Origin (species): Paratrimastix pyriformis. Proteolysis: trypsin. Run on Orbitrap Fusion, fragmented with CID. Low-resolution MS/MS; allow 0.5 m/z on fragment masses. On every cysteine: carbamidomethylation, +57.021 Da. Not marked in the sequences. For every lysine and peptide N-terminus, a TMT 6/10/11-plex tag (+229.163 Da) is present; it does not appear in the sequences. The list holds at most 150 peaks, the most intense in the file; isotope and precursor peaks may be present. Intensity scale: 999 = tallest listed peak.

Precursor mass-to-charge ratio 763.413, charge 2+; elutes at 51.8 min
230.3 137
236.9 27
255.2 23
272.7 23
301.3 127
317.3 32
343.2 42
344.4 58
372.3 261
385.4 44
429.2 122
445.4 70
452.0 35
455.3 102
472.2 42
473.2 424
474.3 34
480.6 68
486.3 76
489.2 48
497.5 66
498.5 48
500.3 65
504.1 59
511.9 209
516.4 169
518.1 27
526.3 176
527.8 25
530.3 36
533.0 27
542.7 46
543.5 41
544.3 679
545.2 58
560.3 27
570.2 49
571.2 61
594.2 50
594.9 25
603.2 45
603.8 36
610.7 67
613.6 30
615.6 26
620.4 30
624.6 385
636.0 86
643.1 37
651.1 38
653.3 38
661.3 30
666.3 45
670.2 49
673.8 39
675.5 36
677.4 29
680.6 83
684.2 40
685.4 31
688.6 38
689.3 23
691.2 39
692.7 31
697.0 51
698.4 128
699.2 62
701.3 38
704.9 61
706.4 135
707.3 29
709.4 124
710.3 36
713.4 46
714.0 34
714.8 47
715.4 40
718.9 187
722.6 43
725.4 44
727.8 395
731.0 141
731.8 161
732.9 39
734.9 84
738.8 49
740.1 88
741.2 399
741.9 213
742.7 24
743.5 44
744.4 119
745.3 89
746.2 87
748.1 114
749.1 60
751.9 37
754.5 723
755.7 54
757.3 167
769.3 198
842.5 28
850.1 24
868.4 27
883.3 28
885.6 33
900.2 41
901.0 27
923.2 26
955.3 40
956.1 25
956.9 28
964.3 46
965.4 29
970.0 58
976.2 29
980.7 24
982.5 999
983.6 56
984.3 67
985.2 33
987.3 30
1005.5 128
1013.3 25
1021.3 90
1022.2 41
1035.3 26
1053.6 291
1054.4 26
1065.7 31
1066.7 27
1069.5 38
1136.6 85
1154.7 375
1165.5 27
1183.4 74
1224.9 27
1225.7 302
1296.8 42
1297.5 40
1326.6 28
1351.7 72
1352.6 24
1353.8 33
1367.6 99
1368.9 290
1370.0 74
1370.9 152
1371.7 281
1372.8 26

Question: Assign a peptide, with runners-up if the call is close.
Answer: AATAPGAPRPETSA (confidence 99%)

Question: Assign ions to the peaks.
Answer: [(301.3, "b1"), (344.4, "a2"), (372.3, "b2"), (445.4, "a3"), (455.3, "b3-H2O"), (473.2, "b3"), (474.3, "b3 isotope"), (504.1, "y5"), (511.9, "b9²⁺"), (516.4, "a4"), (526.3, "b4-H2O"), (544.3, "b4"), (545.2, "b4 isotope"), (680.6, "b6-H2O"), (698.4, "b6"), (699.2, "b6 isotope"), (718.9, "b13²⁺"), (754.5, "prec-H2O²⁺"), (757.3, "y7"), (769.3, "b7"), (982.5, "y10"), (983.6, "y10 isotope"), (1005.5, "b9-NH3"), (1053.6, "y11"), (1136.6, "y12-H2O"), (1154.7, "y12"), (1225.7, "y13")]

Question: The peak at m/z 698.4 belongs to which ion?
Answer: The peak at m/z 698.4 belongs to b6, i.e. the first 6 residues (AATAPG), charge 1+.

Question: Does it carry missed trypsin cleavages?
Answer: The peptide contains none.

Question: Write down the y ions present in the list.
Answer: y5, y7, y10, y11, y12 and y13.